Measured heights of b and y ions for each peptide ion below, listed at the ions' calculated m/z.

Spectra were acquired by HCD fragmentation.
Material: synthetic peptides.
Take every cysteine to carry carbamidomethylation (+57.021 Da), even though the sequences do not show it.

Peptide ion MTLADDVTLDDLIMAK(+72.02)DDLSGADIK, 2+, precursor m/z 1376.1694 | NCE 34
147.113	25 = y1
233.095	40 = b2
260.197	48 = y2
346.180	28 = b3
375.224	26 = y3
417.217	22 = b4
446.261	14 = y4
503.282	64 = y5
532.244	21 = b5
590.314	90 = y6
647.271	50 = b6
703.398	66 = y7
746.339	38 = b7
818.425	57 = y8
847.387	13 = b8
933.452	65 = y9
1133.568	66 = y10
1190.525	12 = b11
1204.606	98 = y11
1303.609	8 = b12
1335.646	100 = y12
1448.730	42 = y13
1561.814	12 = y14
1676.841	13 = y15
1791.868	21 = y16
1904.952	10 = y17

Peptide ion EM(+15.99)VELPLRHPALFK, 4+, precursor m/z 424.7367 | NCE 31
147.113	36 = y1
204.136	1 = y3++
277.085	8 = b2
288.181	92 = y5++
294.181	27 = y2
360.222	37 = y9+++
376.154	2 = b3
397.917	18 = y10+++
434.761	1 = y7++
440.931	13 = y11+++
473.954	25 = y12+++
478.302	13 = y4
491.303	9 = y8++
539.830	100 = y9++
575.355	10 = y5
596.372	34 = y10++
660.893	32 = y11++
712.414	2 = y6
868.515	1 = y7
984.518	1 = b8
1078.652	3 = y9

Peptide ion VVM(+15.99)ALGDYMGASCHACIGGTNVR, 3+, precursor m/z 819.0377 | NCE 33
175.119	51 = y1
199.144	45 = b2
274.187	10 = y2
346.180	99 = b3
417.217	55 = b4
603.321	100 = y6
716.405	33 = y7
934.895	64 = y17++

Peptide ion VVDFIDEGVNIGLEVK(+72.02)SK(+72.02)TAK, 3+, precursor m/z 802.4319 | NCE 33
147.113	33 = y1
199.144	31 = b2
218.150	20 = y2
260.160	3 = y4++
314.171	55 = b3
319.198	45 = y3
403.735	9 = y6++
453.269	8 = y7++
461.239	22 = b4
519.314	34 = y4
574.324	17 = b5
574.332	17 = y9++
606.346	98 = y5
689.350	8 = b6
806.462	100 = y6
818.393	6 = b7
875.415	28 = b8
905.530	73 = y7
974.483	19 = b9
1034.573	71 = y8
1088.526	20 = b10
1147.657	22 = y9
1201.610	10 = b11
1204.678	83 = y10
1258.631	9 = b12
1317.762	13 = y11
1431.805	11 = y12

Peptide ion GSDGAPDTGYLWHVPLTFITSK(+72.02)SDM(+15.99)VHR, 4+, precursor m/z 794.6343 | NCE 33
145.061	22 = b2
175.119	48 = y1
260.088	35 = b3
312.178	23 = y2
317.109	17 = b4
388.146	46 = b5
411.246	5 = y3
480.732	15 = y7++
524.248	14 = y8++
558.282	16 = y4
574.772	20 = y9++
631.314	9 = y10++
673.309	10 = y5
704.848	4 = y11++
755.372	24 = y12++
760.341	64 = y6
859.437	7 = y21+++
860.440	32 = y14++
909.975	8 = y15++
930.130	12 = y23+++
960.457	33 = y7
978.504	12 = y16++
1047.489	61 = y8
1128.086	6 = y18++
1148.536	100 = y9
1261.620	25 = y10
1408.689	7 = y11
1509.737	9 = y12
1719.873	23 = y14

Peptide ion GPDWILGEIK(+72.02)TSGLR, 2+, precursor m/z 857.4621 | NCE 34
155.081	7 = b2
175.119	13 = y1
270.108	30 = b3
345.224	3 = y3
432.257	5 = y4
456.188	18 = b4
533.304	9 = y5
569.272	11 = b5
682.356	3 = b6
733.420	12 = y6
846.504	17 = y7
975.547	10 = y8
1032.568	88 = y9
1145.652	100 = y10
1258.737	33 = y11
1444.816	5 = y12
1559.843	5 = y13

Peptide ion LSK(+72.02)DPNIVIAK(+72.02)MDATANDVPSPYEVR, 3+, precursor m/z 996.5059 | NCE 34
175.119	16 = y1
201.123	3 = b2
274.187	13 = y2
332.177	2 = y5++
401.239	4 = b3
403.230	4 = y3
470.261	4 = b8++
516.266	9 = b4
663.346	14 = y5
727.362	7 = b6
750.378	4 = y6
840.446	13 = b7
847.431	100 = y7
939.515	13 = b8
946.499	23 = y8
963.996	5 = b17++
1052.599	6 = b9
1061.526	9 = y9
1123.636	6 = b10
1175.569	25 = y10
1246.606	16 = y11
1347.654	10 = y12
1533.718	6 = y14
1664.758	3 = y15

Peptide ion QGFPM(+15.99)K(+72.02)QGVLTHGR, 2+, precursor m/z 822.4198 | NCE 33
175.119	32 = y1
186.087	33 = b2
232.140	37 = y2
333.156	48 = b3
369.199	44 = y3
430.208	3 = b4
453.213	4 = b7++
470.247	56 = y4
534.301	9 = y9++
577.244	5 = b5
583.331	47 = y5
607.819	9 = y10++
656.346	91 = y11++
682.399	12 = y6
729.880	7 = y12++
739.421	100 = y7
777.360	4 = b6
867.480	70 = y8
1067.596	54 = y9
1214.631	9 = y10
1311.684	38 = y11

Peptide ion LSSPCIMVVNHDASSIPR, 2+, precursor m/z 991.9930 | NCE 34
175.119	39 = y1
201.123	6 = b2
272.172	38 = y2
385.256	4 = y3
472.288	8 = y4
545.239	10 = b5
559.320	9 = y5
597.815	4 = y11++
630.357	53 = y6
663.335	7 = y12++
745.384	26 = y7
789.363	4 = b7
799.893	9 = y14++
848.419	36 = y15++
882.443	40 = y8
888.432	6 = b8
891.935	6 = y16++
996.486	82 = y9
1095.554	99 = y10
1194.623	72 = y11
1325.663	100 = y12
1438.747	26 = y13
1598.778	22 = y14
1695.831	10 = y15

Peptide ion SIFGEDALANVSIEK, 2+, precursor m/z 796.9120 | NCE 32
147.113	19 = y1
201.123	100 = b2
276.155	26 = y2
348.192	11 = b3
389.239	14 = y3
405.213	7 = b4
437.256	1 = y8++
472.774	1 = y9++
476.271	52 = y4
534.256	3 = b5
575.340	17 = y5
594.809	1 = y11++
623.320	1 = y12++
649.283	2 = b6
689.383	35 = y6
696.854	4 = y13++
720.320	2 = b7
760.420	78 = y7
833.404	1 = b8
873.504	43 = y8
904.441	1 = b9
944.541	28 = y9
1018.484	1 = b10
1059.568	42 = y10
1117.552	1 = b11
1188.611	11 = y11
1204.584	1 = b12
1245.632	41 = y12
1392.701	19 = y13
1446.711	1 = b14